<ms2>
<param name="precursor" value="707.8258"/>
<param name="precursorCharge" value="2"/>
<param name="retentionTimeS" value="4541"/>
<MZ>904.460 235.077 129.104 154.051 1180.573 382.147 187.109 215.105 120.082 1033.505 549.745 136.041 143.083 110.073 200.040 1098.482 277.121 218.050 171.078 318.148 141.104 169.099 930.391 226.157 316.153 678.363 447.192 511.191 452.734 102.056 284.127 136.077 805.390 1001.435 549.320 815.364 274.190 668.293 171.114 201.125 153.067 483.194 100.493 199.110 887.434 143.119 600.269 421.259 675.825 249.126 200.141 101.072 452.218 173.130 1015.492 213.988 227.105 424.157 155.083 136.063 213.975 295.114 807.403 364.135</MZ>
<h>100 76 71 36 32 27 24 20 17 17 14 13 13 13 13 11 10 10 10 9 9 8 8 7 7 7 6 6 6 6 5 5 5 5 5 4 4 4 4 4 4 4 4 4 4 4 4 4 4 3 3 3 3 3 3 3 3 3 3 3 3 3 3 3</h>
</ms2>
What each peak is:
274.190 → y2
421.259 → y3
549.320 → y4
678.363 → y5
807.403 → y6
904.460 → y7
452.734 → y7 2+
1033.505 → y8
1180.573 → y9
235.077 → b2
382.147 → b3
511.191 → b4
887.434 → y7-NH3
1015.492 → y8-H2O
171.078 → b2-CH4SO
318.148 → b3-CH4SO
364.135 → b3-H2O
447.192 → b4-CH4SO
930.391 → b8-CH4SO
483.194 → a4
675.825 → parent-CH4SO 2+
199.110 → EP-CO internal
227.105 → EP internal
249.126 → FE-CO internal
277.121 → FE internal
295.114 → M[+15.9949]F internal
424.157 → M[+15.9949]FE internal
101.072 → Q immonium
102.056 → E immonium
120.082 → F immonium
First choice: SM[+15.9949]FEPEEQFRV
Estimated confidence: 0.99
Mods: oxidation on M2 | Theoretical neutral mass: 1413.6235 Da | Mass error: +9.6 ppm | Bonds covered: 8 of 10 | From protein: Extracellular matrix organizing protein FRAS1 (FRAS1, Q86XX4) | Location: 2994-3004 | Organism: Homo sapiens | Measured neutral mass: 1413.637 Da | Stretches of unproven order: S1-M2, R10-V11

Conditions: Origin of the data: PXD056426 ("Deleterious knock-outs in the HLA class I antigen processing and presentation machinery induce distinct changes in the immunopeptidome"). Biological source: Homo sapiens. Sample details: strain: HAP1; material: cultured cells; extract: HLA class I immunopeptides (W6/32 immunoprecipitation). Peptides analyzed as is, no protease digest. Instrument: Q Exactive HF, HCD.